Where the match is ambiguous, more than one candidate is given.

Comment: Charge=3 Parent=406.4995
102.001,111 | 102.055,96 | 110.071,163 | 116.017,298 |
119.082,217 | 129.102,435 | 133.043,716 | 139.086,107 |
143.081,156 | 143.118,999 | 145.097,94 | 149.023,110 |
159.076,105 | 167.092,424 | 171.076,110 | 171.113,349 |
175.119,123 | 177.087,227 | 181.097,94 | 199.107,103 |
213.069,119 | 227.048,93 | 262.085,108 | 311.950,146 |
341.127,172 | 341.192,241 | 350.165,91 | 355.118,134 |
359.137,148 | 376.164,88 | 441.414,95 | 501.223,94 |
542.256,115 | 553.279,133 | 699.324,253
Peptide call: C(cam)PTC(cam)PTC(cam)H(cam)K [0.75]
Precursor neutral mass: 1216.477 Da
Interpreted peaks:
341.192 → y2
501.223 → y3
699.324 → y5
350.165 → y5²⁺
359.137 → b3
129.102 → y1-H2O
341.127 → b3-H2O
133.043 → a1
110.071 → Imm-H

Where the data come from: The sample comes from Rattus norvegicus. Experimental condition: method: nanoLC-MS/MS, data-dependent acquisition, label-free. Protein digestion was performed with trypsin.